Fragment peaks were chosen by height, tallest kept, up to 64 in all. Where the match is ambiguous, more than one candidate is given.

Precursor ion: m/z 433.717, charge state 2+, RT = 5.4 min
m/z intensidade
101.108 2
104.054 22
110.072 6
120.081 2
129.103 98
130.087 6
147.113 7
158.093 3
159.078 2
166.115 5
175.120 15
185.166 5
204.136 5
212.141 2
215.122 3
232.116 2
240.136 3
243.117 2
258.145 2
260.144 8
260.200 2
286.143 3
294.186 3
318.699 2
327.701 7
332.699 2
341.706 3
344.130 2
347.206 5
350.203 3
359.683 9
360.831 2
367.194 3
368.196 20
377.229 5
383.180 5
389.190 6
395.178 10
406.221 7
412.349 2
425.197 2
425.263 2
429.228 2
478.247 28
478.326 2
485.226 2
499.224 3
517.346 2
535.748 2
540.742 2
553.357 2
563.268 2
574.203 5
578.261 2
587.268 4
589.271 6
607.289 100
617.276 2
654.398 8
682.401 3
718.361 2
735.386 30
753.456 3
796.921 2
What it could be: {"MKEMTAR": "secure, 99%"}
Theoretical neutral mass: 865.4150 Da
Intensity explained: 49%
Bond coverage: 5 of 6
Source protein: Uroporphyrinogen decarboxylase (DEACI_1975, A0A8S0W7Z3)
Marked peaks:
y5 607.29
y6 735.39
y4 478.25
M immonium 104.05
y6++ 368.20
y1 175.12
y6-NH3++ 359.68
b2 260.14
b3 389.19
y3 347.21
internal-KE-H2O 240.14
y1-NH3 158.09
b2-NH3 243.12
K immonium 101.11
internal-KE 258.15
y6-NH3 718.36

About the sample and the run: The biological material was derived from Acididesulfobacillus acetoxydans. Sample conditions: strain: DSM 29876; material: cells; medium: anoxic basal medium with glycerol and yeast extract; time: mid-exponential phase; treatment: nitrate as electron acceptor (20 mM nitrate). Digestion: trypsin. Acquisition details: instrument Orbitrap Exploris 480, fragmentation HCD.